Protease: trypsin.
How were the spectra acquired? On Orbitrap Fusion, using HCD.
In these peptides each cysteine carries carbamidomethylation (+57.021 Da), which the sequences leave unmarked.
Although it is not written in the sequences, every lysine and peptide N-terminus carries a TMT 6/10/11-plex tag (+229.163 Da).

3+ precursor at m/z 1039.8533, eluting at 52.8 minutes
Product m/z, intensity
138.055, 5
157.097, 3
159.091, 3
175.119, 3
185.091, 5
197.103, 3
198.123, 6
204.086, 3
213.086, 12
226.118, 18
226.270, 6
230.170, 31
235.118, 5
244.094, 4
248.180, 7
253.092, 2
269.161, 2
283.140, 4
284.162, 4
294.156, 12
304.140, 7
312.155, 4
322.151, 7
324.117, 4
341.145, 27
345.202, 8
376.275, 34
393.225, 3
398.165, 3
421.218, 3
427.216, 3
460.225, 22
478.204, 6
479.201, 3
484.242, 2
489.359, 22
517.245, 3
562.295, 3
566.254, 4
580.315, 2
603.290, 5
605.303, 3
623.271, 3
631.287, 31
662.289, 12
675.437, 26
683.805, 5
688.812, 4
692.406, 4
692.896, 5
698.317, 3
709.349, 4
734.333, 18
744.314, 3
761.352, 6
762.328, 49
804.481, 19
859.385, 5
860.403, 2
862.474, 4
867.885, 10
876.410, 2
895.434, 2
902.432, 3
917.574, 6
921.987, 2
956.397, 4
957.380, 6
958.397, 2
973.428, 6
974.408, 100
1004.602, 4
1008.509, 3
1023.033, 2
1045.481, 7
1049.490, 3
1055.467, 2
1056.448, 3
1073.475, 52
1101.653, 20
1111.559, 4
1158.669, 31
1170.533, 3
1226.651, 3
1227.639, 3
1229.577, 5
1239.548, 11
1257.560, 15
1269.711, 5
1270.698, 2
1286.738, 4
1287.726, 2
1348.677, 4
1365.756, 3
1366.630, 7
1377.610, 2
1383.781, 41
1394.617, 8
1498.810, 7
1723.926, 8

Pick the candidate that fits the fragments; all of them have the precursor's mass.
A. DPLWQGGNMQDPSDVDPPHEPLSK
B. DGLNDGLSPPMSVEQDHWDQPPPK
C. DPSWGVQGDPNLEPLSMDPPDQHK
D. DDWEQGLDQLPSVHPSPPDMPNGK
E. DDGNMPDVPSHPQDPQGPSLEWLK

Pick E, DDGNMPDVPSHPQDPQGPSLEWLK.

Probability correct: 0.99
Peak annotations: 157.097 int. PS-28, 159.091 Imm-W, 185.091 int. PS, 198.123 int. PQ-28, 213.086 int. PD, 226.118 int. PQ, 230.170 cleaved tag, 235.118 int. HP, 244.094 int. QD, 283.140 int. PQG, 284.162 int. VPS, 304.140 int. PSH-18, 312.155 int. PDV, 322.151 int. PSH, 341.145 int. PQD, 345.202 b1, 376.275 y1, 398.165 int. DPQG, 421.218 int. VPSH, 427.216 int. PSLE, 460.225 b2, 478.204 int. HPQD, 489.359 y2, 517.245 b3, 566.254 int. PQDPQ, 603.290 a4, 631.287 b4, 662.289 int. PSHPQD, 675.437 y3, 688.812 b11-18^2, 734.333 a5, 744.314 b5-18, 762.328 b5, 804.481 y4, 859.385 b6, 862.474 y13^2, 867.885 b14^2, 917.574 y5, 921.987 y14-18^2, 956.397 b7-18, 957.380 b7-17, 974.408 b7, 1004.602 y6, 1023.033 y16^2, 1045.481 a8, 1055.467 b8-18, 1056.448 b8-17, 1073.475 b8, 1101.653 y7, 1158.669 y8, 1170.533 b9, 1239.548 b10-18, 1257.560 b10, 1269.711 y9-17, 1286.738 y9, 1365.756 y10-18, 1366.630 a11, 1377.610 b11-17, 1383.781 y10, 1394.617 b11, 1498.810 y11, 1723.926 y13